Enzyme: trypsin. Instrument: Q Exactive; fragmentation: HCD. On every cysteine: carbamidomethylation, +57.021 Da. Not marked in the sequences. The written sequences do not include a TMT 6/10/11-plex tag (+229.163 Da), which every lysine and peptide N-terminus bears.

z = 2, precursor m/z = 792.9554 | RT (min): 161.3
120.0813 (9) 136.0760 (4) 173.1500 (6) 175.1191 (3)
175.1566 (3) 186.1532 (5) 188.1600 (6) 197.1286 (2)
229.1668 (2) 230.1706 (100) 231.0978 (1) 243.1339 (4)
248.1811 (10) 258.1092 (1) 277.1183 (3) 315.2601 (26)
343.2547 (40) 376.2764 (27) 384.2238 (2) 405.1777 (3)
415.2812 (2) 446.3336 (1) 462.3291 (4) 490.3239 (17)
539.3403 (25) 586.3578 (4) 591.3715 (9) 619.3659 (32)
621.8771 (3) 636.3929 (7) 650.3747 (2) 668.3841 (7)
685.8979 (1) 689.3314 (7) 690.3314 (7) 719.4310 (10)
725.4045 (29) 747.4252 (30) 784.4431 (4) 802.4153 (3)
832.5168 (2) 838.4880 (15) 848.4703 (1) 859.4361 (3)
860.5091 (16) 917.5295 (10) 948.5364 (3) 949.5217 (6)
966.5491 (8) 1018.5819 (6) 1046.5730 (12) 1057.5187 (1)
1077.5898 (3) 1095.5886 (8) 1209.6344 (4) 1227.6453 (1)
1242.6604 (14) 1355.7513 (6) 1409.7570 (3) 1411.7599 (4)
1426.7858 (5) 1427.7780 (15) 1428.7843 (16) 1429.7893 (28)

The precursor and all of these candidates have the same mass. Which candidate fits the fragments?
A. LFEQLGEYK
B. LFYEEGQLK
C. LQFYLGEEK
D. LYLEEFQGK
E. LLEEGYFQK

(A)
Ion matches (b and y): 16 for A, 6 for B, 4 for C, 4 for D and 4 for E.

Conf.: 0.99
Fragment matches: 230.1706 tag ion | 343.2547 b1 | 619.3659 b3 | 747.4252 b4 | 725.4045 y4 | 376.2764 y1 | 315.2601 a1 | 539.3403 y2 | 490.3239 b2 | 860.5091 b5 | 838.4880 y5 | 1242.6604 y8 | 1046.5730 b7 | 719.4310 a4 | 917.5295 b6 | 591.3715 a3 | 120.0813 imm(F) | 966.5491 y6 | 1095.5886 y7 | 668.3841 y3 | 1018.5819 a7 | 949.5217 y6-NH3 | 1209.6344 b8 | 784.4431 precursor-NH3++ | 462.3291 a2 | 136.0760 imm(Y) | 277.1183 internal FE | 948.5364 y6-H2O | 405.1777 internal FEQ | 832.5168 a5 | 650.3747 y3-H2O | 258.1092 internal EQ